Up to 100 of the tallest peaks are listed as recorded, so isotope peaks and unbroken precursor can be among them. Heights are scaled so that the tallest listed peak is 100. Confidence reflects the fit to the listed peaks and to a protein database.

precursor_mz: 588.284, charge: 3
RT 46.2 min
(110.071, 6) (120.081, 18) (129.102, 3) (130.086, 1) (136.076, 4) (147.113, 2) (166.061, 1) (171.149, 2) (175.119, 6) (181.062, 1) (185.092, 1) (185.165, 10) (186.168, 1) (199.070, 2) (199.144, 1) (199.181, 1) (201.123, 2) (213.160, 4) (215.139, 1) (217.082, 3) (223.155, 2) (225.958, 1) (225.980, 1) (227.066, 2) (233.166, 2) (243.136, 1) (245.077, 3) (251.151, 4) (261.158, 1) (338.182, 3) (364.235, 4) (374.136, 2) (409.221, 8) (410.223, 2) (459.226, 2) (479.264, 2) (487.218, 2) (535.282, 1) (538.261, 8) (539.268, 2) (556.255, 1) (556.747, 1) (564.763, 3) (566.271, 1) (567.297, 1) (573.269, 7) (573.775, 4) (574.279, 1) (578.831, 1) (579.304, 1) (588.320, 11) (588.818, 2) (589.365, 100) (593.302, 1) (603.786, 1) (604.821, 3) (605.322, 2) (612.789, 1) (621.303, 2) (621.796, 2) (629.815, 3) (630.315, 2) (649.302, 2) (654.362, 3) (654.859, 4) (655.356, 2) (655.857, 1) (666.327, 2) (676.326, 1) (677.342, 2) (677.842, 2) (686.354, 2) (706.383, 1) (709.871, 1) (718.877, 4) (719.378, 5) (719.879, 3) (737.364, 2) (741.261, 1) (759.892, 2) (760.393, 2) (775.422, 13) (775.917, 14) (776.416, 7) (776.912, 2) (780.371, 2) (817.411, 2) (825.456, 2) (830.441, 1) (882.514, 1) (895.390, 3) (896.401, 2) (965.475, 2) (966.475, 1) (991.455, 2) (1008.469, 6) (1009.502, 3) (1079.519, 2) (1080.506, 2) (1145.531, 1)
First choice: EDFLLHLDNQEAYR (99%)
Chemical formula: C78H115N21O26; Matched intensity: 37%; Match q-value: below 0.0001; Residues whose order the peaks leave open: none
Peak identities: 110.07 imm H, 120.08 imm F, 136.08 imm Y, 175.12 y1, 217.08 a2, 223.16 internal LH-28, 227.07 b2-18, 233.17 internal FL-28, 245.08 b2, 251.15 internal LH, 261.16 internal FL, 338.18 y2, 364.24 internal LLH, 374.14 b3-18, 409.22 y3, 410.22 y3 13C, 479.26 internal LHLD, 487.22 b4-18, 538.26 y4, 539.27 y4 13C, 564.76 y9-17(2+), 573.27 y9(2+), 573.78 y9(2+) 13C, 574.28 y9(2+) 13C2, 621.30 y10-17(2+), 629.82 y10(2+), 630.32 y10(2+) 13C, 649.30 y5-17, 666.33 y5, 677.34 y11-18(2+), 677.84 y11-18(2+) 13C, 686.35 y11(2+), 737.36 b6-18, 759.89 y12(2+), 760.39 y12(2+) 13C, 780.37 y6, 817.41 y13(2+), 895.39 y7, 896.40 y7 13C, 965.48 b8-18, 966.48 b8-18 13C, 991.46 y8-17, 1008.47 y8, 1079.52 b9-18, 1080.51 b9-17, 1145.53 y9

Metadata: Derived from Scophthalmus maximus. Recorded for this sample: material: liver lipid droplets; time: 48 hours post-injection; treatment: PBS injection (control). The sample was digested using trypsin. Mass spectrometer: Q Exactive HF. Fragmentation method: HCD.